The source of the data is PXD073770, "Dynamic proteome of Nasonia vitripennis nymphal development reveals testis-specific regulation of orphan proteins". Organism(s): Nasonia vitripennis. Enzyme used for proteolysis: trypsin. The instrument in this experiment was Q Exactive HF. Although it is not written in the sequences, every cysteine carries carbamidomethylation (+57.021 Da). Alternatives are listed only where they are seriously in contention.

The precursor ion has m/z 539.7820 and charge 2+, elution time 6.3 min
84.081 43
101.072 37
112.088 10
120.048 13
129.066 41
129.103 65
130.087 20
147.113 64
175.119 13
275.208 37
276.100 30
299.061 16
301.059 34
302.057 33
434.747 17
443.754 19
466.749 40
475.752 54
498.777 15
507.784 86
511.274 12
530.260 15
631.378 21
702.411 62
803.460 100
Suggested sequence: GAM[Oxidation]TAEQVKK
Posterior probability: 99%
Mods: oxidation on M3; Chemical formula: C44H79N13O16S; Precursor mass error: +0.6 ppm; Backbone bonds with an ion: 7 of 9; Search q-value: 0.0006; Protein: Alanine--tRNA ligase (A0A7M7QGL2); Species: Nasonia vitripennis; Precursor neutral mass: 1077.549 Da; Stretches of unproven order: E6-V8
Peak assignments: 84.081 (immonium K-NH3), 101.072 (a2), 129.066 (b2), 129.103 (y1-H2O), 130.087 (y1-NH3), 147.113 (y1), 275.208 (y2), 276.100 (b3), 443.754 (y8-CH4SO(2+)), 466.749 (y8-H2O(2+)), 475.752 (y8(2+)), 507.784 (p-CH4SO(2+)), 511.274 (y9(2+)), 631.378 (y5), 702.411 (y6), 803.460 (y7)